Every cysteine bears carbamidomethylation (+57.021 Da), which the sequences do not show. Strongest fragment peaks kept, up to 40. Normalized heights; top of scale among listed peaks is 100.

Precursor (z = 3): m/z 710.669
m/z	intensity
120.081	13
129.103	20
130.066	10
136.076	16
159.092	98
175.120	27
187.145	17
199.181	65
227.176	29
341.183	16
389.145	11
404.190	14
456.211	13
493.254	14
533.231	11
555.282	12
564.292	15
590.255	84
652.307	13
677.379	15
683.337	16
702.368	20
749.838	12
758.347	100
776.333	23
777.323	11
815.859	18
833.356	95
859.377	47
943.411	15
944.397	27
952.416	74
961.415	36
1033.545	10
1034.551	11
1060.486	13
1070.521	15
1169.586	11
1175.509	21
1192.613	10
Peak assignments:
m/z 175.120: y1
m/z 404.190: y3
m/z 533.231: y4
m/z 590.255: y5
m/z 776.333: y6
m/z 833.356: y7
m/z 961.415: y8
m/z 1060.486: y9
m/z 1175.509: y10
m/z 652.307: y11²⁺
m/z 758.347: y13²⁺
m/z 815.859: y14²⁺
m/z 859.377: y15²⁺
m/z 952.416: y16²⁺
m/z 227.176: b2
m/z 1070.521: b9
m/z 1169.586: b10
m/z 943.411: y8-H2O
m/z 944.397: y8-NH3
m/z 749.838: y13-NH3²⁺
m/z 199.181: a2
m/z 341.183: internal PDK
m/z 389.145: internal WSD
m/z 456.211: internal DPDK
m/z 555.282: internal PDKDV
m/z 683.337: internal PDKDVQ
m/z 159.092: imm. W
Ranked matches:
  LLWSDPDKDVQGWGENDR: 0.99
Mods: none
Formula: C93H136N26O32
Precursor neutral mass: 2128.985 Da
Stretches of unproven order: P6-D7, N16-D17

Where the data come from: Species sampled: Homo sapiens. Fragmentation = HCD.